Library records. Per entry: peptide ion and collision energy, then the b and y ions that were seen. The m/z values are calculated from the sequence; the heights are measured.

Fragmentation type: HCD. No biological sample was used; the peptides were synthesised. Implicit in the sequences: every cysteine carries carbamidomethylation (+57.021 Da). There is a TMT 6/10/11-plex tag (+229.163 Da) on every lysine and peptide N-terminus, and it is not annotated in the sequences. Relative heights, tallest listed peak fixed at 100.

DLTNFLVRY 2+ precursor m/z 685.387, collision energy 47
182.08 / 2 "y_1+";
338.18 / 8 "y_2+";
345.20 / 59 "b_1+";
437.25 / 3 "y_3+";
458.28 / 27 "b_2+";
550.33 / 3 "y_4+";
559.33 / 32 "b_3+";
673.37 / 100 "b_4+";
697.40 / 2 "y_5+";
811.45 / 2 "y_6+";
820.44 / 30 "b_5+";
912.49 / 2 "y_7+";
933.52 / 4 "b_6+";
1025.58 / 8 "y_8+"

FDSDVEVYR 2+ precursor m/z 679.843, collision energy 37
175.12 / 47 "y_1+";
338.18 / 7 "y_2+";
377.24 / 9 "b_1+";
437.25 / 27 "y_3+";
492.27 / 29 "b_2+";
566.29 / 6 "y_4+";
579.30 / 6 "b_3+";
665.36 / 71 "y_5+";
694.32 / 99 "b_4+";
780.39 / 5 "y_6+";
793.39 / 39 "b_5+";
867.42 / 52 "y_7+";
922.44 / 100 "b_6+";
982.45 / 18 "y_8+";
1021.50 / 28 "b_7+";
1184.57 / 12 "b_8+"

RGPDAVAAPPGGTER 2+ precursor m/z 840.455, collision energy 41
175.12 / 89 "y_1+";
304.16 / 10 "y_2+";
386.27 / 46 "b_1+";
443.29 / 7 "b_2+";
448.76 / 26 "b_7++";
462.23 / 4 "y_4+";
484.28 / 18 "b_8++";
519.25 / 7 "y_5+";
532.81 / 7 "b_9++";
540.35 / 8 "b_3+";
616.30 / 13 "y_6+";
638.35 / 62 "b_12++";
655.37 / 100 "b_4+";
713.36 / 46 "y_7+";
726.41 / 12 "b_5+";
784.39 / 17 "y_8+";
825.48 / 10 "b_6+";
855.43 / 17 "y_9+";
896.52 / 22 "b_7+";
954.50 / 12 "y_10+";
967.55 / 32 "b_8+";
1025.54 / 93 "y_11+";
1237.62 / 12 "y_13+";
1294.64 / 33 "y_14+"

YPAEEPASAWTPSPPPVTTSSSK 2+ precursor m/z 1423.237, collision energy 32
376.28 / 13 "y_1+";
393.23 / 52 "b_1+";
463.31 / 11 "y_2+";
490.29 / 2 "b_2+";
550.34 / 8 "y_3+";
561.32 / 8 "b_3+";
637.37 / 15 "y_4+";
690.37 / 25 "b_4+";
738.42 / 14 "y_5+";
819.41 / 67 "b_5+";
839.47 / 20 "y_6+";
916.46 / 4 "b_6+";
987.50 / 11 "b_7+";
1014.04 / 4 "y_18++";
1035.59 / 12 "y_8+";
1074.53 / 16 "b_8+";
1132.64 / 24 "y_9+";
1145.57 / 27 "b_9+";
1227.12 / 15 "y_22++";
1229.69 / 100 "y_10+";
1316.73 / 7 "y_11+";
1331.65 / 21 "b_10+";
1413.78 / 67 "y_12+";
1432.69 / 37 "b_11+";
1514.83 / 13 "y_13+";
1616.78 / 14 "b_13+";
1700.91 / 7 "y_14+"

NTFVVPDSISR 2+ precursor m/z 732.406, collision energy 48
175.12 / 74 "y_1+";
262.15 / 17 "y_2+";
344.21 / 62 "b_1+";
375.24 / 7 "y_3+";
445.26 / 70 "b_2+";
462.27 / 100 "y_4+";
577.29 / 3 "y_5+";
592.33 / 76 "b_3+";
674.35 / 16 "y_6+";
691.40 / 49 "b_4+";
773.42 / 5 "y_7+";
790.47 / 13 "b_5+";
872.48 / 3 "y_8+";
1002.55 / 2 "b_7+";
1019.55 / 2 "y_9+";
1120.60 / 2 "y_10+"

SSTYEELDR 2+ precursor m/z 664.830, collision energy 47
175.12 / 100 "y_1+";
290.15 / 7 "y_2+";
317.20 / 15 "b_1+";
403.23 / 15 "y_3+";
404.23 / 17 "b_2+";
505.28 / 39 "b_3+";
532.27 / 12 "y_4+";
661.32 / 3 "y_5+";
668.35 / 23 "b_4+";
797.39 / 24 "b_5+";
824.38 / 3 "y_6+";
925.43 / 2 "y_7+";
926.43 / 9 "b_6+";
1012.46 / 2 "y_8+";
1154.54 / 2 "b_8+"

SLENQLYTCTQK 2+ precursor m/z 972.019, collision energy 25
317.20 / 31 "b_1+";
376.28 / 60 "y_1+";
430.29 / 35 "b_2+";
504.33 / 27 "y_2+";
559.33 / 73 "b_3+";
605.38 / 28 "y_3+";
673.37 / 36 "b_4+";
765.41 / 44 "y_4+";
801.43 / 61 "b_5+";
813.92 / 5 "y_11++";
866.46 / 88 "y_5+";
914.51 / 98 "b_6+";
1029.52 / 100 "y_6+";
1077.58 / 66 "b_7+";
1142.61 / 48 "y_7+";
1178.63 / 23 "b_8+";
1270.67 / 26 "y_8+";
1384.71 / 47 "y_9+";
1439.70 / 14 "b_10+";
1513.75 / 26 "y_10+";
1567.76 / 20 "b_11+";
1626.84 / 14 "y_11+"